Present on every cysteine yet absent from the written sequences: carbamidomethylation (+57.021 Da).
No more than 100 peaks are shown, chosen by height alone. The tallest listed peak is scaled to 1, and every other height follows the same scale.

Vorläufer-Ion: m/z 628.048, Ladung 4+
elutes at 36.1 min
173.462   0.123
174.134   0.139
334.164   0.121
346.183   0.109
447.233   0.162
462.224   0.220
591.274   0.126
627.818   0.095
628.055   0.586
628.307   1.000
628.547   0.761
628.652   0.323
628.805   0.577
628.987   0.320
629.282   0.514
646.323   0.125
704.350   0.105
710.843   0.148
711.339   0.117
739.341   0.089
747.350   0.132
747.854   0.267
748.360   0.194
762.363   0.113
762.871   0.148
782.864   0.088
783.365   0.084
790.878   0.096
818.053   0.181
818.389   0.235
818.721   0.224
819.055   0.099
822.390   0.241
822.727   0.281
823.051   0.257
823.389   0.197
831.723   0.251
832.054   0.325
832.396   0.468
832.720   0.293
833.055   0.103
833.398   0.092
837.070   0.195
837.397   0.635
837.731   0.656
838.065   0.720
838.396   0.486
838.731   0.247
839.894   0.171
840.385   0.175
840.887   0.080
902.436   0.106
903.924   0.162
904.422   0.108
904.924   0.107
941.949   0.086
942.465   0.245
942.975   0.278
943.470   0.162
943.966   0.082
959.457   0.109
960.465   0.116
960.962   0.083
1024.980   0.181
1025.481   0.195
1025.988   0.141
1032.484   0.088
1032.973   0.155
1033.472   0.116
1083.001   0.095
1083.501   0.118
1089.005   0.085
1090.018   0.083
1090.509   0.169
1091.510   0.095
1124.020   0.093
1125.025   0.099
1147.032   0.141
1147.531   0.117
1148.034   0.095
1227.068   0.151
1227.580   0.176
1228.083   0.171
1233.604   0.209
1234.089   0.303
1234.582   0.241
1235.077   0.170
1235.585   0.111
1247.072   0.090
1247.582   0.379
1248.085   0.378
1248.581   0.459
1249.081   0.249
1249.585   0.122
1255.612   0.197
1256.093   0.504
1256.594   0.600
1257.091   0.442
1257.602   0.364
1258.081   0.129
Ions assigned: z3 +QSK = 346.18; z4 +T = 447.23; z12++ = 646.32; z13++ +E = 710.84; z15++ +GS = 782.86; z16++ +N = 839.89; z17++ +Q = 903.92; z18++ +I = 960.47; z19++ +E = 1024.98; z20++ +Q = 1089.01; c1 +R = 174.13; c2 +C = 334.16; c3 +Q = 462.22; c4 +E = 591.27; c5 +I = 704.35; c9 = 1090.51; c18++ = 1032.48; c19++ +T = 1083.00; c20++ +Q = 1147.03; z13++ 13C = 711.34; z15++ 13C = 783.37; z17++ 13C = 904.42; z17++ 13C2 = 904.92; z18++ 13C = 960.96; z19++ 13C = 1025.48; z19++ 13C2 = 1025.99; c19++ 13C = 1083.50; c9 13C = 1091.51; c20++ 13C = 1147.53; c20++ 13C2 = 1148.03
Assignment: RCQEIQNGSESEVSASQRTQSK (confident)
Modified residues: only the fixed ones | Formula: C97H165N35O41S | Explained intensity: 17% | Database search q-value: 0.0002 | Order not fixed by the main ion series: G8-S9, S11-R18, S21-K22

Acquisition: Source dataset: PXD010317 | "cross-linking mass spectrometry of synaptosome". Origin (species): Mus musculus. Conditions of this sample: run type: fraction series; strain: C57BL/6; material: hippocampus; extract: synaptosome fraction; treatment: DSSO cross-linking; fraction: SCX fraction 19. The digesting enzyme was trypsin. The spectra come from LTQ Orbitrap Elite, and fragmentation was by ETD.